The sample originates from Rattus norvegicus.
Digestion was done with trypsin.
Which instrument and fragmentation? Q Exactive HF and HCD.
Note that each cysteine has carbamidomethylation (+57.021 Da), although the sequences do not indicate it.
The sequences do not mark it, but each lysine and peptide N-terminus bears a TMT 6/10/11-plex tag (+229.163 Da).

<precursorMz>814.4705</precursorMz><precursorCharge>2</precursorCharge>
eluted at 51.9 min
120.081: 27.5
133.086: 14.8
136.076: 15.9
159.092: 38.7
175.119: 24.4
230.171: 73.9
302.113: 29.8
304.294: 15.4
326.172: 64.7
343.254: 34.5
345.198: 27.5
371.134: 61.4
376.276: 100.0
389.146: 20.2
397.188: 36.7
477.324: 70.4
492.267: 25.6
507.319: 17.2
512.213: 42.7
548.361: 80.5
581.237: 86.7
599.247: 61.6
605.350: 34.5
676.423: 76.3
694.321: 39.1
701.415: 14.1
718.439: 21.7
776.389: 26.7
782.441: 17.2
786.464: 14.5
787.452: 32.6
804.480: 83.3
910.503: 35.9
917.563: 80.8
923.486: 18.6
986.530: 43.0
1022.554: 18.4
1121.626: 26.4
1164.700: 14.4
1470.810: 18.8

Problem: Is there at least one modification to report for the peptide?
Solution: None.

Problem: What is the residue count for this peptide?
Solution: 10 amino acid residues.

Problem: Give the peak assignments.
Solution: 376.276 y1+, 507.319 y2+, 782.441 y4+, 910.503 y6+, 345.198 b1+, 492.267 b2+, 605.350 b3+, 718.439 b4+, 1121.626 b8+, 120.081 imm(F), 230.171 whole tag

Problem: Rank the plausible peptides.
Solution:
  DFLLGAFQMK, 0.99

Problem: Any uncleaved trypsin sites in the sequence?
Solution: Missed sites: 0.

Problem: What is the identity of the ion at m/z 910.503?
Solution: The annotation at m/z 910.503 is y6+, which stands for the last 6 residues (GAFQMK), charge 1+.

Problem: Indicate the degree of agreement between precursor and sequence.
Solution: The theoretical m/z is 814.4677, which gives an error of +3.4 ppm.

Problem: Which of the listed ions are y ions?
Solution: y1, y2, y4 and y6.